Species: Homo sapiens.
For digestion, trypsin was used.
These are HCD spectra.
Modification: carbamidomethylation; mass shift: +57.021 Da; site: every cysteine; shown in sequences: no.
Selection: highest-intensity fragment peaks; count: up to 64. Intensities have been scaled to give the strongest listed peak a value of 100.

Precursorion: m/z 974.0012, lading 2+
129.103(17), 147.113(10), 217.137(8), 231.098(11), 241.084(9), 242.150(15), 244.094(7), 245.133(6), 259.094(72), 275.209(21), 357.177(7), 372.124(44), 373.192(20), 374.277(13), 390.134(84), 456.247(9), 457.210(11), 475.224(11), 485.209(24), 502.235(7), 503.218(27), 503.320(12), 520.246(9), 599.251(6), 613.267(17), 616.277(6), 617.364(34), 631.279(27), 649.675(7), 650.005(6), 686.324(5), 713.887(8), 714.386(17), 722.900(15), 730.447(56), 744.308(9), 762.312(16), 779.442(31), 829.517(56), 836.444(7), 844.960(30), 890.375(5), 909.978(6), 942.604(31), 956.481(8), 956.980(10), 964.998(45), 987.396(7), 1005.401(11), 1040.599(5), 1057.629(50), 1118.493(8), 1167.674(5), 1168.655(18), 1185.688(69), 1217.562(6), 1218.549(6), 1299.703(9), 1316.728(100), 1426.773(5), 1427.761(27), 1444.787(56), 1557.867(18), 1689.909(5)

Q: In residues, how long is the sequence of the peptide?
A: 16 residues in total.

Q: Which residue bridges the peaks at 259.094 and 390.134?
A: Gap: 131.040 | Match: methionine (M) | Residue mass: 131.040

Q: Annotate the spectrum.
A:
y1-H2O	129.103
y1	147.113
internal ML-CO	217.137
a2	231.098
b2-H2O	241.084
internal LQ	242.150
internal QD	244.094
internal ML	245.133
b2	259.094
y2	275.209
internal QDI	357.177
b3-H2O	372.124
internal MLQ	373.192
y3	374.277
b3	390.134
internal QDIV	456.247
a4	475.224
b4-H2O	485.209
internal EMLQ	502.235
b4	503.218
y4	503.320
b5-H2O	613.267
y5	617.364
b5	631.279
y12-H2O²⁺	713.887
y12-NH3²⁺	714.386
y12²⁺	722.900
y6	730.447
b6-H2O	744.308
b6	762.312
y13²⁺	779.442
y7	829.517
y14-NH3²⁺	836.444
y14²⁺	844.960
b7	890.375
y8	942.604
parent-H2O²⁺	964.998
b8-H2O	987.396
b8	1005.401
y9-NH3	1040.599
y9	1057.629
b9	1118.493
y10-H2O	1167.674
y10-NH3	1168.655
y10	1185.688
b10	1217.562
y11-NH3	1299.703
y11	1316.728
y12-H2O	1426.773
y12-NH3	1427.761
y12	1444.787
y13	1557.867

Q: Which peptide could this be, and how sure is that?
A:
- EEMLQMQDIVLNEVKK, probability 0.99

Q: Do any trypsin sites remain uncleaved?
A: 1 skipped, after K15.

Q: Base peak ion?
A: The peak at m/z 1316.728 is the ion y11, which here means the last 11 residues (MQDIVLNEVKK), charge 1+.